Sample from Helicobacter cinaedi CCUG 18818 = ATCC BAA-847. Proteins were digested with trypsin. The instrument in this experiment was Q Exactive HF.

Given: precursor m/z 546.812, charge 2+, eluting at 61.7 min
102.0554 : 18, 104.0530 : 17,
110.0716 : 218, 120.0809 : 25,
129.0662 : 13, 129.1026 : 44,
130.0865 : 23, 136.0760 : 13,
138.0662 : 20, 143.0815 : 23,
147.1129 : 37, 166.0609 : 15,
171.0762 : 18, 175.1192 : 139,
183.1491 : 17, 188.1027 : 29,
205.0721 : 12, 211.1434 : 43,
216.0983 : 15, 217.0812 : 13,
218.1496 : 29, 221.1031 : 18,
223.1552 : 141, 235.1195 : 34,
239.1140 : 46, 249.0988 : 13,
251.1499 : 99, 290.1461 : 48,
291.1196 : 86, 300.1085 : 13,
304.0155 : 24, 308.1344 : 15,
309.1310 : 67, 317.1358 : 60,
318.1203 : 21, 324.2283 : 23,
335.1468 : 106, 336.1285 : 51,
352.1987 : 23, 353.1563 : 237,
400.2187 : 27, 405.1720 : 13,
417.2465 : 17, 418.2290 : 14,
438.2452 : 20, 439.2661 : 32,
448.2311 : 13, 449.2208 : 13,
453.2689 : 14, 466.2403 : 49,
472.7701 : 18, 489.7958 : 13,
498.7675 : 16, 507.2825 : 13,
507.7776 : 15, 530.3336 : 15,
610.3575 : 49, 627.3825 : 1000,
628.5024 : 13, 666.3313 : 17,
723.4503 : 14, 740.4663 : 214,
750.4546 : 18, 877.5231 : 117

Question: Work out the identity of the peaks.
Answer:
* 627.3825 = y5+
* 353.1563 = b3+
* 110.0716 = imm(H)
* 740.4663 = y6+
* 223.1552 = int. HI-CO
* 175.1192 = y1+
* 877.5231 = y7+
* 335.1468 = b3-H2O+
* 251.1499 = int. HI
* 336.1285 = b3-NH3+
* 610.3575 = y5-NH3+
* 466.2403 = b4+
* 239.1140 = int. TH
* 211.1434 = int. IP
* 439.2661 = y7++
* 188.1027 = a2+
* 400.2187 = y3-NH3+
* 324.2283 = int. IPL
* 352.1987 = int. THI
* 438.2452 = a4+
* 221.1031 = int. TH-H2O
* 102.0554 = imm(E)
* 417.2465 = y3+
* 183.1491 = int. IP-CO
* 530.3336 = y4+
* 216.0983 = b2+
* 453.2689 = int. PLLE
* 489.7958 = y8++
* 448.2311 = b4-H2O+

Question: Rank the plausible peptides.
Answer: NTHIPLLER, 99%

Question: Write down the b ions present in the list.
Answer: b2, b3 and b4.

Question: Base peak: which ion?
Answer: Assignment for m/z 627.3825: y5+, i.e. the last 5 residues (PLLER), charge 1+.

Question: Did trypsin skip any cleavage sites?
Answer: No, none.